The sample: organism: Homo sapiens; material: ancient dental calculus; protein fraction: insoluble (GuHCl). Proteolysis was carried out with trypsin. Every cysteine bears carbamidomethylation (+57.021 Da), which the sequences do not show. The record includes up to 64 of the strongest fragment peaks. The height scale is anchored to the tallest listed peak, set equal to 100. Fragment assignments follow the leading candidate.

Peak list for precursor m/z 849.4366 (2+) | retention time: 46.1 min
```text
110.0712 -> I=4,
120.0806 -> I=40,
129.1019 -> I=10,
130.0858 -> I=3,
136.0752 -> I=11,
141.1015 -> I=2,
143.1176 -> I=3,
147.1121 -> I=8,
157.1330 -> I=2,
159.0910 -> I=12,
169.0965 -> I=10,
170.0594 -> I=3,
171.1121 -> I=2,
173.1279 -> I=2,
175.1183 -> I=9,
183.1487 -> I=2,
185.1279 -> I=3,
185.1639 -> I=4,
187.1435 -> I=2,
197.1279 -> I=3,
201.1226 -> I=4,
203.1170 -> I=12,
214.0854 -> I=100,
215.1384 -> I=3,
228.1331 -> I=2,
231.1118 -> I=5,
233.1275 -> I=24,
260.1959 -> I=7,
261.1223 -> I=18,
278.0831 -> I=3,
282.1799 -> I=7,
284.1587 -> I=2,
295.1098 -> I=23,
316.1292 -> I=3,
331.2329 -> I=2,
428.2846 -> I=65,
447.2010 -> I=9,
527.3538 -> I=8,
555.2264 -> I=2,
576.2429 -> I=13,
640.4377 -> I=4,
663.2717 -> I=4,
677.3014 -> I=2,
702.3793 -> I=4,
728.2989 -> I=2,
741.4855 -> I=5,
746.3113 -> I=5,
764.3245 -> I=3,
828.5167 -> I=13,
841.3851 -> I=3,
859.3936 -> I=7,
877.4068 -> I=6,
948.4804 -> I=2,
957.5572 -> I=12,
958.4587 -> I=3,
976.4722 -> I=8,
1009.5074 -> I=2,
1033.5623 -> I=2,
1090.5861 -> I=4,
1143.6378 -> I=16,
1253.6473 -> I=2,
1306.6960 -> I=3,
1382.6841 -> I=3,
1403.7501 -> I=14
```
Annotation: y1 +K at 147.1121 | y2 +I at 260.1959 | y3 +A at 331.2329 | y4 +P at 428.2846 | y5 +V at 527.3538 | y6 +L at 640.4377 | y7 +T at 741.4855 | y8 +S at 828.5167 | y9 +E at 957.5572 | y10 +W at 1143.6378 | y11 +Y at 1306.6960 | y12 +P at 1403.7501 | y12++ at 702.3793 | b2 +FM(ox) at 295.1098 | b4 +PY at 555.2264 | y1-H2O at 129.1019 | y1-NH3 at 130.0858 | b2-CH4SO at 231.1118 | b5-CH4SO at 677.3014 | int PA-CO at 141.1015 | int AI-CO at 157.1330 | int PA at 169.0965 | int AI at 185.1279 | int TL-CO at 187.1435 | int VP at 197.1279 | int TL at 215.1384 | int PY-CO at 233.1275 | int PY at 261.1223 | int PAI at 282.1799 | int WE at 316.1292 | int PYW at 447.2010 | int PYWE at 576.2429 | int PYWES at 663.2717 | int PYWEST at 764.3245 | imm F at 120.0806 | imm Y at 136.0752 | imm W at 159.0910
ID: FM(ox)PYWESTLVPAIK (very high, 99%)
Modified residues: oxidation on M2
Formula: C82H120N16O21S
Error: +3.0 ppm
Cleavages seen: 12 of 13
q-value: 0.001
Precursor neutral mass: 1696.859 Da
Order not fixed by the main ion series: F1-M2